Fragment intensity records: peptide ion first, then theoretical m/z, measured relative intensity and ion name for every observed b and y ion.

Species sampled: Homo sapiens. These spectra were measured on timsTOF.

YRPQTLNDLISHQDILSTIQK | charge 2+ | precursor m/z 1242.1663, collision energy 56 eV
489.303 97 y4
802.503 100 y7
988.485 82 b8
1182.648 31 y10
1301.685 49 b11

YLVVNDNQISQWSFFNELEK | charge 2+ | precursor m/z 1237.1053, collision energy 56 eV
277.155 100 b2
376.223 57 b3
475.292 38 b4
518.282 27 y4
589.334 28 b5
632.325 36 y5
704.361 16 b6
779.393 39 y6
926.462 46 y7
946.463 39 b8
1013.494 43 y8
1059.547 30 b9
1199.573 37 y9
1274.638 24 b11

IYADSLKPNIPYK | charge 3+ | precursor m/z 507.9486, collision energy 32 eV
407.229 19 y3
430.255 35 y7++
486.797 50 y8++
530.313 67 y9++
623.346 100 y11++
634.356 87 y5
731.409 81 y6
859.504 32 y7
1059.620 26 y9